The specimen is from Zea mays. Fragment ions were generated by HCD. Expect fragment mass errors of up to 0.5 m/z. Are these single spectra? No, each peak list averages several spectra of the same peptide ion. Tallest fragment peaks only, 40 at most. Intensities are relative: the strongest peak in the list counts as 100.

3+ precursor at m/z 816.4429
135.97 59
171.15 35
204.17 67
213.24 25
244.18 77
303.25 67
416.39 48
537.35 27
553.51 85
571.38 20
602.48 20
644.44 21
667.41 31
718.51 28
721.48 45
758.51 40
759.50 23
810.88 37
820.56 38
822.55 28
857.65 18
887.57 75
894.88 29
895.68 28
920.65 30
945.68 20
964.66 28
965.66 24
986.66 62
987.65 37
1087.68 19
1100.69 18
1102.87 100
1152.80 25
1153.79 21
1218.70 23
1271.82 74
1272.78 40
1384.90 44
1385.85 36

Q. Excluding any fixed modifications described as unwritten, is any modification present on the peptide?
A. No.

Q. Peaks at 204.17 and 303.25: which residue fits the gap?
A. The spacing of 99.08 matches valine (V), whose residue mass is 99.07.

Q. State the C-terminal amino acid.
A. K, that is, lysine.

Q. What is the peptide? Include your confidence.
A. AATPSVSNVHVLGDIVEDNIIVGK - almost certain, 99%

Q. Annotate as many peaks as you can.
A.
y2 204.17
b3 244.18
y3 303.25
y4 416.39
y7 758.51
y7 M+1 759.50
y8 887.57
b10 964.66
y9 986.66
y9 M+1 987.65
y21^2 1102.87
y12 1271.82
y12 M+1 1272.78
y13 1384.90
y13 M+1 1385.85

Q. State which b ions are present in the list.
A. b3 and b10.

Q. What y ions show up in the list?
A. y2, y3, y4, y7, y8, y9, y12, y13 and y21.